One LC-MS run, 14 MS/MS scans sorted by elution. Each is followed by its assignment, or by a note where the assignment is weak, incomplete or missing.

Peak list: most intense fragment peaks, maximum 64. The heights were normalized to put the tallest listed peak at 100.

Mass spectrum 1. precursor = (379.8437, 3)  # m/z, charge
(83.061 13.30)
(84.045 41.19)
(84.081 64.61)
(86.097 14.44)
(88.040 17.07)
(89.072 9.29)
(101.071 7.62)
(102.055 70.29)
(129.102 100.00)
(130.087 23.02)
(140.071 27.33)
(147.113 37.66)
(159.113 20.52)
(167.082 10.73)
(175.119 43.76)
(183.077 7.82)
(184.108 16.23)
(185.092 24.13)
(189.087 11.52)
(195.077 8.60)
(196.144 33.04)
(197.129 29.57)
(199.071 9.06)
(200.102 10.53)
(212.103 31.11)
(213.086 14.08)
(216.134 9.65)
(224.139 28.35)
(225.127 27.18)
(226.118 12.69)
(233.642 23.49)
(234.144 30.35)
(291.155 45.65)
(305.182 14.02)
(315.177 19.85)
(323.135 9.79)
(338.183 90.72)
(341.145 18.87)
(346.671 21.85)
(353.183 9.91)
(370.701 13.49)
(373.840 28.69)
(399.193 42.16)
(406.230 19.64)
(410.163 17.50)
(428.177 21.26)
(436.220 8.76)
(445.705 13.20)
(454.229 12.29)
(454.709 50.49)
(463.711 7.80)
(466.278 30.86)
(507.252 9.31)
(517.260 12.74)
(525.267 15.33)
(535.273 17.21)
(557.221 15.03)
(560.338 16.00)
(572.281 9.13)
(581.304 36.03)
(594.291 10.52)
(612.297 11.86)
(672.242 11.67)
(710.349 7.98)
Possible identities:
1. QT[Dehydrated]ESEDKYR [45%]
2. QTE[Dehydrated]SEDKYR [40%]
Fragment matches, assuming the first: 84.05 = imm. E-H2O | 84.08 = imm. K-NH3 | 88.04 = imm. D | 101.07 = a(1) | 102.06 = imm. E | 175.12 = y(1) | 184.11 = a(2) | 185.09 = int(T[Dehydrated]E-CO) | 195.08 = b(2)-NH3 | 212.10 = b(2) | 213.09 = int(T[Dehydrated]E) | 225.13 = y(3)-NH3++ | 233.64 = y(3)++ | 291.16 = y(4)++ | 323.14 = b(3)-H2O | 338.18 = y(2) | 341.15 = b(3) | 346.67 = y(5)-H2O++ | 373.84 = parent-H2O+++ | 399.19 = y(6)++ | 410.16 = b(4)-H2O | 428.18 = b(4) | 454.71 = y(7)-H2O++ | 463.71 = y(7)++ | 466.28 = y(3) | 557.22 = b(5) | 581.30 = y(4) | 672.24 = b(6) | 710.35 = y(5)

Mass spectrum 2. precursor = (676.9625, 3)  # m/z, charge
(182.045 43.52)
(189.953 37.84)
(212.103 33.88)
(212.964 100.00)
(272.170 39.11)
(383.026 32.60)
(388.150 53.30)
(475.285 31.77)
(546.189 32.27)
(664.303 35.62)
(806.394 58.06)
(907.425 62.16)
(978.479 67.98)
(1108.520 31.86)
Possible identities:
1. DM[Oxidation]ETAQTQEATSEDSQLK as its M+1 isotope [60%]
Fragment matches: 475.29 = y(4) | 546.19 = b(5)-H2O | 806.39 = y(7) | 907.43 = y(8) | 978.48 = y(9)

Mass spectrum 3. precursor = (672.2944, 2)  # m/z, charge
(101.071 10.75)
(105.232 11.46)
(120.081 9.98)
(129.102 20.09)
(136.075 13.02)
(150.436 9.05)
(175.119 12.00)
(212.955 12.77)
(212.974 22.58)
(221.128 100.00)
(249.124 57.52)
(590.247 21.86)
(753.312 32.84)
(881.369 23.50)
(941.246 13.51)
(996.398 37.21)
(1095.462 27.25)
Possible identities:
1. TFVDQYGQRDD [99%]
Fragment matches: 101.07 = imm. Q | 120.08 = imm. F | 136.08 = imm. Y | 221.13 = a(2) | 249.12 = b(2) | 590.25 = y(5) | 753.31 = y(6) | 881.37 = y(7) | 996.40 = y(8) | 1095.46 = y(9)

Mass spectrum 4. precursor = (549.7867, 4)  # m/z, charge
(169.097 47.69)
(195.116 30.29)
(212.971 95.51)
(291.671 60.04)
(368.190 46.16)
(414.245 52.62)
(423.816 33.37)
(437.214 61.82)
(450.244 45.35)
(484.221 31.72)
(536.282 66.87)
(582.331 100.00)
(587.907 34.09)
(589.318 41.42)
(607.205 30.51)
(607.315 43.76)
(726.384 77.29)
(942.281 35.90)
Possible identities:
1. PAPAAQPPAM[Oxidation]APPSAVGSPAAAPR [85%]
Fragment matches: 169.10 = b(2) | 291.67 = y(6)++ | 368.19 = int(PAAQ) | 414.25 = y(4) | 484.22 = int(PPAM[Oxidation]A) | 536.28 = b(6) | 582.33 = y(6) | 589.32 = y(13)++ | 726.38 = y(8)

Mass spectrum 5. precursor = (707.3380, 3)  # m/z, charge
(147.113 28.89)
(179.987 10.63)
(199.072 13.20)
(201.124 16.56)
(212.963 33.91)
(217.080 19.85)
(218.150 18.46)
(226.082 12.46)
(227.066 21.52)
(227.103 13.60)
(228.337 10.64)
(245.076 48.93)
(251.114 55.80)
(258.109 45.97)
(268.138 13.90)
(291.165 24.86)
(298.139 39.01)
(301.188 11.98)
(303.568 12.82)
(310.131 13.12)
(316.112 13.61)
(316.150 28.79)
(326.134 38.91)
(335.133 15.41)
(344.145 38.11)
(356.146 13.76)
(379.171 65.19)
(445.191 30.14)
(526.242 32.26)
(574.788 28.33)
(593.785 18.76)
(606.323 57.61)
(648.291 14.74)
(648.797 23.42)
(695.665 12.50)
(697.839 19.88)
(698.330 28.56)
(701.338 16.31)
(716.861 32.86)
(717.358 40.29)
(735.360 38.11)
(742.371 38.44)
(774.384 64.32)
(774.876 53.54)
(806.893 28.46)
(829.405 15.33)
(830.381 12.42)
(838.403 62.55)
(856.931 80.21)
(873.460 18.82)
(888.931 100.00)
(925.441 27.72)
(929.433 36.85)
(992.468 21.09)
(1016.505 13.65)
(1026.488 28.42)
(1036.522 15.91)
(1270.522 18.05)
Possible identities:
1. [Formyl]-DTVTQDNGIRPSSLDQM[Oxidation]AK [85%]
Fragment matches: 147.11 = y(1) | 201.12 = y(2)-NH3 | 217.08 = a(2) | 218.15 = y(2) | 227.07 = b(2)-H2O | 245.08 = b(2) | 301.19 = y(3)-CH4SO | 316.15 = a(3) | 326.13 = b(3)-H2O | 344.15 = b(3) | 445.19 = b(4) | 574.79 = y(10)++ | 648.29 = b(12)-NH3++ | 648.80 = b(12)-NH3++ M+1 | 701.34 = parent-H2O+++ | 716.86 = y(13)++ | 717.36 = y(13)++ M+1 | 742.37 = y(14)-CH4SO++ | 774.38 = y(14)++ | 829.41 = y(15)-H2O++ | 838.40 = y(15)++ | 856.93 = y(16)-CH4SO++ | 888.93 = y(16)++ | 992.47 = y(9)

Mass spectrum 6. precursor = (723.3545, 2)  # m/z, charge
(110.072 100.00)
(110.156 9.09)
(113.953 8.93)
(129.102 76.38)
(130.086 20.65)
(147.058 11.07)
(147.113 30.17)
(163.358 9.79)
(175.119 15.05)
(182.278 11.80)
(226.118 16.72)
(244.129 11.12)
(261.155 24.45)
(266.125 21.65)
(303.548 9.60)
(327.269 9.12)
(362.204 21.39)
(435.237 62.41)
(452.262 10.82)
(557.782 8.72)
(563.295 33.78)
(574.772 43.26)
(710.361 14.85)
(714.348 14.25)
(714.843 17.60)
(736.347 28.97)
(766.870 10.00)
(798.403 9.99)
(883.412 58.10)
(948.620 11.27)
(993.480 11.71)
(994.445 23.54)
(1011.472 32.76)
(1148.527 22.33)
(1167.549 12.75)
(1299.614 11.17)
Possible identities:
1. [Formyl]-GVLHQFSGTETNK [85%]
Fragment matches: 110.07 = imm. H | 129.10 = y(1)-H2O | 130.09 = y(1)-NH3 | 147.11 = y(1) | 244.13 = y(2)-NH3 | 261.16 = y(2) | 266.13 = int(HQ) | 362.20 = y(3) | 435.24 = b(4) | 563.30 = b(5) | 574.77 = y(10)++ | 710.36 = b(6) | 714.35 = parent-H2O++ | 714.84 = parent-NH3++ | 736.35 = y(7) | 883.41 = y(8) | 994.45 = y(9)-NH3 | 1011.47 = y(9) | 1148.53 = y(10) | 1167.55 = b(11)-H2O | 1299.61 = b(12)

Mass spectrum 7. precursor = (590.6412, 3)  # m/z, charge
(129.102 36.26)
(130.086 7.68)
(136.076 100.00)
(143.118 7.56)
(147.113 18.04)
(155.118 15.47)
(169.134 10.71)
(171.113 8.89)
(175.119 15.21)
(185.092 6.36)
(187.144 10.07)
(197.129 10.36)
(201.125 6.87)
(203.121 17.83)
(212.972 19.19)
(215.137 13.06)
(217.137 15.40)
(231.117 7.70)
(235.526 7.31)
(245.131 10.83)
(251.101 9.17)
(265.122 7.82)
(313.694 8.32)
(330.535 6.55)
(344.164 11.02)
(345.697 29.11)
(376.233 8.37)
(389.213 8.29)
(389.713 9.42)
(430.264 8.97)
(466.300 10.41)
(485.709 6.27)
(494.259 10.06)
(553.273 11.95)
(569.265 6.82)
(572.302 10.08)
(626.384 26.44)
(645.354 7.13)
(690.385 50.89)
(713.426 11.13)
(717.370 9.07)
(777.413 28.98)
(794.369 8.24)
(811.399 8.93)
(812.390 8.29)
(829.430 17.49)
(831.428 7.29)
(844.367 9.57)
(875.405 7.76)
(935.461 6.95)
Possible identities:
1. EKLLEDTYSPVM[Oxidation]VTK as its M+1 isotope [85%]
Fragment matches: 129.10 = y(1)-H2O | 130.09 = y(1)-NH3 | 136.08 = imm. Y | 147.11 = y(1) | 169.13 = int(PV-CO) | 185.09 = int(SP) | 197.13 = int(PV) | 201.13 = int(VT) | 251.10 = int(YS) | 344.16 = int(PVM[Oxidation]) | 345.70 = y(6)++ | 389.21 = y(7)++ | 389.71 = y(7)++ M+1 | 430.26 = y(4)-CH4SO | 466.30 = b(4)-H2O | 494.26 = y(4) | 626.38 = y(6)-CH4SO | 690.39 = y(6) | 777.41 = y(7) | 829.43 = b(7)

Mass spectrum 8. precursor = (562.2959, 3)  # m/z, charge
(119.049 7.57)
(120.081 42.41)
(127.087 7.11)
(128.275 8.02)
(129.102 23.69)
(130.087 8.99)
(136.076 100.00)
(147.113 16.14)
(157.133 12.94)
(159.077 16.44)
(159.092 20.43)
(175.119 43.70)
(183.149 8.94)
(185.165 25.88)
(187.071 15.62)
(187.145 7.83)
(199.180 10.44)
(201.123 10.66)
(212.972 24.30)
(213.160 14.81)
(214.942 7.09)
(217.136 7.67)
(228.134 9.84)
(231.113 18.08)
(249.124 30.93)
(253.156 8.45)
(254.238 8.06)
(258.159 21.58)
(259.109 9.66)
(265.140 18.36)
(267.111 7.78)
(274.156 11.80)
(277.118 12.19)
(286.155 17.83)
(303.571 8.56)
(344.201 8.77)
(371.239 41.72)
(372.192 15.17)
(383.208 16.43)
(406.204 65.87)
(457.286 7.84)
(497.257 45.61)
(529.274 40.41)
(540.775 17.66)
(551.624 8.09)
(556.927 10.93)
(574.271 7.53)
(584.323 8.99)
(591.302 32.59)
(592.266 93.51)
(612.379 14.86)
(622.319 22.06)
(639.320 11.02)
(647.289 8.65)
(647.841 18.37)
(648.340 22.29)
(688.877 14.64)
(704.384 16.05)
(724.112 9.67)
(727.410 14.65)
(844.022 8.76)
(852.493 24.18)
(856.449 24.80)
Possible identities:
1. EFLLTSHEDLQPVR as its M+1 isotope [99%]
Fragment matches: 120.08 = imm. F | 175.12 = y(1) | 249.12 = a(2) | 259.11 = b(2)-H2O | 277.12 = b(2) | 371.24 = y(3) | 372.19 = b(3)-H2O | 497.26 = y(8)++ | 540.78 = y(9)++ | 591.30 = y(10)++ | 612.38 = y(5) | 639.32 = y(11)-NH3++ | 647.84 = y(11)++ | 648.34 = y(11)++ M+1 | 704.38 = y(12)++ | 727.41 = y(6) | 856.45 = y(7)

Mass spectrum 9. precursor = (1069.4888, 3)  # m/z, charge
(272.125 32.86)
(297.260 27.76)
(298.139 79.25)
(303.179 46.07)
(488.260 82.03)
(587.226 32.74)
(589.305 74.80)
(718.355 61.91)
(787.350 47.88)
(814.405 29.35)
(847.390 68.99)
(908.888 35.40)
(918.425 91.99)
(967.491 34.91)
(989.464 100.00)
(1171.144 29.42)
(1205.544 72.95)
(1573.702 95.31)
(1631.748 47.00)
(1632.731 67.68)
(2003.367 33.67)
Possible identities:
1. LLETPYGGEAEAEAAEPAEASEAAEETGGAAGR as its M+2 isotope [90%]
Fragment matches: 272.13 = int(AEA) | 298.14 = int(AEP) | 303.18 = y(3) | 488.26 = y(6) | 589.31 = y(7) | 718.36 = y(8) | 787.35 = y(17)++ | 847.39 = y(9) | 918.43 = y(10) | 989.46 = y(11) | 1205.54 = y(13) | 1573.70 = y(17) | 1631.75 = b(16)

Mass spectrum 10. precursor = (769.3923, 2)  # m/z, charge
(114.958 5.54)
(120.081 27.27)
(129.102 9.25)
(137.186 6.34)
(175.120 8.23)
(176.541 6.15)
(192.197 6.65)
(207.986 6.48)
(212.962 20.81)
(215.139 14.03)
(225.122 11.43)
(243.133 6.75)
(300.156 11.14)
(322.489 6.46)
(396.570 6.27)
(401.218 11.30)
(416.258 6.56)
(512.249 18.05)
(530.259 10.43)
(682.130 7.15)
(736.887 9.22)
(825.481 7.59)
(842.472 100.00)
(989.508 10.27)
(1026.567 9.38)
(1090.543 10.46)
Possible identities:
1. ELGFTM[Oxidation]PSELLQR as its M+1 isotope [99%]
Fragment matches: 120.08 = imm. F | 175.12 = y(1) | 215.14 = a(2) | 225.12 = b(2)-H2O | 243.13 = b(2) | 300.16 = b(3) | 416.26 = y(3) | 530.26 = b(5)-H2O | 736.89 = parent-CH4SO++ | 842.47 = y(7) | 989.51 = y(8) | 1090.54 = y(9)

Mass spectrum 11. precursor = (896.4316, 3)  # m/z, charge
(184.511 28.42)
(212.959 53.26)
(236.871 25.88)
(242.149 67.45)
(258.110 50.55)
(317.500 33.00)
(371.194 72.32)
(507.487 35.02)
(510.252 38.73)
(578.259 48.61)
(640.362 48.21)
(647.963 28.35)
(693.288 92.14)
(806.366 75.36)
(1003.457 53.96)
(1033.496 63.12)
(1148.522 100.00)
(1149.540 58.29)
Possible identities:
1. IQELGVGVQEEEVQDGGLIDNMDAK as its M+1 isotope [75%]
2. IQELGVGVQ[Deamidated]EEEVQDGGLIDNMDAK [10%]
3. IQELGVGVQEEEVQ[Deamidated]DGGLIDNMDAK [5%]
Fragment matches, assuming the first: 242.15 = b(2) | 258.11 = int(QE) | 371.19 = b(3) | 578.26 = y(5) | 640.36 = b(6) | 693.29 = y(6) | 806.37 = y(7) | 1033.50 = y(10) | 1148.52 = y(11) | 1149.54 = y(22)-H2O++

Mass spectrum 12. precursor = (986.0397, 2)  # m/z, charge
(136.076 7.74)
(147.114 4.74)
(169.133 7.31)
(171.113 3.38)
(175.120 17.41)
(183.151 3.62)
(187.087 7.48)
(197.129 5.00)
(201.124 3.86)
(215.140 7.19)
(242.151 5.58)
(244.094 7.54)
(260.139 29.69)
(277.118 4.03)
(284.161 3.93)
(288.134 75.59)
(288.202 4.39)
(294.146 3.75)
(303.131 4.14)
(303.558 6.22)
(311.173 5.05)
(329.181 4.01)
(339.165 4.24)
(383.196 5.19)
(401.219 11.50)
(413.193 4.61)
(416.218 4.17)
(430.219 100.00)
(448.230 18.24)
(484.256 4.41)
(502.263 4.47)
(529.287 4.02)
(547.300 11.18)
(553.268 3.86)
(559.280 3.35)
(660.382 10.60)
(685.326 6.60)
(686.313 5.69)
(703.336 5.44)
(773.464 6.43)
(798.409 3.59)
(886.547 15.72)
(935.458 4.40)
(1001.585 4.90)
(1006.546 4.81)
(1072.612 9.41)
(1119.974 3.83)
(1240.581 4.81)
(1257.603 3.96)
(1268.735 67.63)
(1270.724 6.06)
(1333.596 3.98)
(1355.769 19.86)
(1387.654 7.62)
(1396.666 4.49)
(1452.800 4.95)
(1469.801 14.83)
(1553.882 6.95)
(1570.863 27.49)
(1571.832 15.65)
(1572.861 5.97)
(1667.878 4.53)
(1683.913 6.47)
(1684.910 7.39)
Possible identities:
1. TWITNSPVADLLIVW[Oxidation]AR [75%]
Fragment matches: 169.13 = int(PV-CO) | 171.11 = int(VA) | 175.12 = y(1) | 197.13 = int(PV) | 215.14 = int(IT) | 260.14 = a(2) | 284.16 = int(SPV) | 288.13 = b(2) | 303.13 = int(TNS) | 311.17 = int(ITN-H2O) | 329.18 = int(ITN) | 401.22 = b(3) | 430.22 = y(3)-H2O | 448.23 = y(3) | 484.26 = b(4)-H2O | 502.26 = b(4) | 529.29 = y(4)-H2O | 547.30 = y(4) | 660.38 = y(5) | 685.33 = b(6)-H2O | 686.31 = b(6)-NH3 | 703.34 = b(6) | 773.46 = y(6) | 886.55 = y(7) | 1001.59 = y(8) | 1072.61 = y(9) | 1268.74 = y(11) | 1355.77 = y(12) | 1452.80 = y(13)-NH3 | 1469.80 = y(13) | 1570.86 = y(14)

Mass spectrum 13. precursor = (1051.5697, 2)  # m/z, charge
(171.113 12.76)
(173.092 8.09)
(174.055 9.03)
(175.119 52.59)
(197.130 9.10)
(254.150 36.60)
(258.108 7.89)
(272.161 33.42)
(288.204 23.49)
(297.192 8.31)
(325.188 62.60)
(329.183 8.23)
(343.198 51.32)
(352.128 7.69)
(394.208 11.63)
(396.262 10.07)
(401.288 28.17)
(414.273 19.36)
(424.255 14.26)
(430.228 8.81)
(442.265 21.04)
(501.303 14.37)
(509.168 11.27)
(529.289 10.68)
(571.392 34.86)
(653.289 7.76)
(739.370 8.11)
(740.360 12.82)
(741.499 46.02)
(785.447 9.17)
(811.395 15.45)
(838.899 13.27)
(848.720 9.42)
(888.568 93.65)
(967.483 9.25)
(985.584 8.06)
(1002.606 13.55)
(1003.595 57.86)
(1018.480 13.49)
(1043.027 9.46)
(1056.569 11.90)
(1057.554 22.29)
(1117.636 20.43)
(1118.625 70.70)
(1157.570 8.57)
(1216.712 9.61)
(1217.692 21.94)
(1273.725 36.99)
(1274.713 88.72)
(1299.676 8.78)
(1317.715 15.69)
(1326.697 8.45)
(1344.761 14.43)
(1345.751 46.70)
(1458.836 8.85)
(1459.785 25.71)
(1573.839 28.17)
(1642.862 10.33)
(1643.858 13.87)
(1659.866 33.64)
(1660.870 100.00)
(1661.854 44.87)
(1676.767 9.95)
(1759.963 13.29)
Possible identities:
1. GLTAVSNNAGVDN[Deamidated]FGLGLLLR [98%]
Fragment matches: 171.11 = b(2) | 173.09 = int(TA) | 175.12 = y(1) | 254.15 = b(3)-H2O | 272.16 = b(3) | 288.20 = y(2) | 325.19 = b(4)-H2O | 343.20 = b(4) | 401.29 = y(3) | 414.27 = a(5) | 424.26 = b(5)-H2O | 442.27 = b(5) | 571.39 = y(5) | 739.37 = b(8)-H2O | 740.36 = b(8)-NH3 | 741.50 = y(7) | 811.40 = b(9)-NH3 | 888.57 = y(8) | 967.48 = b(11)-NH3 | 1003.60 = y(9) | 1118.63 = y(10) | 1217.69 = y(11) | 1274.71 = y(12) | 1345.75 = y(13) | 1459.79 = y(14) | 1573.84 = y(15) | 1642.86 = y(16)-H2O | 1643.86 = y(16)-H2O M+1 | 1660.87 = y(16)

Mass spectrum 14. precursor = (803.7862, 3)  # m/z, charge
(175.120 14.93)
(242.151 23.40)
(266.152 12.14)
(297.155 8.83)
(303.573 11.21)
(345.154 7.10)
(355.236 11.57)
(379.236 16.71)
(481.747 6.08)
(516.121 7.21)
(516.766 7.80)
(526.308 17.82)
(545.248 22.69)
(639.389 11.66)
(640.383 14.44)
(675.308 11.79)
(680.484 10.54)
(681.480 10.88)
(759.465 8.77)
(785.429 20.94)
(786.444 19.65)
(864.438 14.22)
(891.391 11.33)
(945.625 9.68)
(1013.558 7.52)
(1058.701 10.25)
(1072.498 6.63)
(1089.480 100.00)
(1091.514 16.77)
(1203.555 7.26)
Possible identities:
1. LQLVLLPPALFIPTTDNEEQR as its M+2 isotope [90%]
Fragment matches: 175.12 = y(1) | 242.15 = b(2) | 266.15 = int(PPA) | 355.24 = b(3) | 379.24 = int(LPPA) | 526.31 = int(PPALF) | 545.25 = y(9)++ | 639.39 = int(PPALFI) | 675.31 = y(5) | 680.48 = b(6) | 864.44 = y(15)++ | 891.39 = y(7) | 945.63 = b(9) | 1058.70 = b(10) | 1089.48 = y(9)

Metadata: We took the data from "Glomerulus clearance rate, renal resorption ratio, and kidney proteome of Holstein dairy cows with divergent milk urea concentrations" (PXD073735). The sample is from Bos taurus. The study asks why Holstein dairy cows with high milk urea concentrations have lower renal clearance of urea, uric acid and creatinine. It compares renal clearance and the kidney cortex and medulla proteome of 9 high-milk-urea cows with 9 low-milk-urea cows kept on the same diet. Conditions of this sample: strain: German Holstein; material: kidney cortex and medulla; medium: total mixed ration, 15% crude protein. Digestion: trypsin. Analysis was carried out on Q Exactive HF.